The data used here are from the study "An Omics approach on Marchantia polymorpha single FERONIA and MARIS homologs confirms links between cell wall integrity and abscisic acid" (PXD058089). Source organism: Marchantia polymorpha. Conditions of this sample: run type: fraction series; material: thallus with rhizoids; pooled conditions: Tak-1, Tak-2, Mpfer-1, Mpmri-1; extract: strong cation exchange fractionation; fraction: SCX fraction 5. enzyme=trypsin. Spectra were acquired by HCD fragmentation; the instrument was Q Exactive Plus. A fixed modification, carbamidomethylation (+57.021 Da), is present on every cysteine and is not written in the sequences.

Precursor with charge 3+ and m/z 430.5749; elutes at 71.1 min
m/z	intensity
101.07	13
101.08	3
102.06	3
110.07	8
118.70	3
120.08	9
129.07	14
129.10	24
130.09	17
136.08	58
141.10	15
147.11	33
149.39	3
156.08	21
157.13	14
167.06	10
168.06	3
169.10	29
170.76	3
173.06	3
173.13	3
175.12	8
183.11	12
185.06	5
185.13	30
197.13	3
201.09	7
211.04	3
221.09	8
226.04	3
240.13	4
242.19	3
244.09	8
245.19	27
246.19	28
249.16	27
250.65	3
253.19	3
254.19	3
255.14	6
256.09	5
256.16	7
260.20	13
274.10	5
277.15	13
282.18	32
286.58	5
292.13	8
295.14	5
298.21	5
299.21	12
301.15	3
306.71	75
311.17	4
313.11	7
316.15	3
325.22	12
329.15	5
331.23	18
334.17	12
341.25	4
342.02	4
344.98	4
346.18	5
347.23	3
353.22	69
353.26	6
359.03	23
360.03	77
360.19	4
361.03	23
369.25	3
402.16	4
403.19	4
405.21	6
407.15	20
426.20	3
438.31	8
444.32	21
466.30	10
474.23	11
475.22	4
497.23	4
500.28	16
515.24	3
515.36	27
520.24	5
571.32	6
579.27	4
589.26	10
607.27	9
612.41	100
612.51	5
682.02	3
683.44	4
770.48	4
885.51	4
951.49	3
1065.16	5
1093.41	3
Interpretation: LYGADSAPALAIK (very strong)
Error: +0.1 ppm | Explained intensity: 52% | Cleavages seen: 11 of 12 | Neutral mass: 1288.703 Da | Residues the ladder does not order: L1-Y2
Fragment matches: y1-H2O+ at 129.10; y1-NH3+ at 130.09; Imm-Y at 136.08; y1+ at 147.11; internal APA at 240.13; y2-H2O+ at 242.19; internal GAD at 244.09; a2+ at 249.16; internal ADS-H2O at 256.09; internal ALA at 256.16; y2+ at 260.20; internal ADS at 274.10; b2+ at 277.15; internal PAL at 282.18; internal YGA at 292.13; internal LAI at 298.21; y6++ at 306.71; y3+ at 331.23; b3+ at 334.17; internal APAL at 353.22; internal ALAI at 369.25; b4+ at 405.21; internal YGAD at 407.15; y4+ at 444.32; internal PALAI at 466.30; y5+ at 515.36; b5+ at 520.24; b6-H2O+ at 589.26; b6+ at 607.27; y6+ at 612.41; y7+ at 683.44; y8+ at 770.48; y9+ at 885.51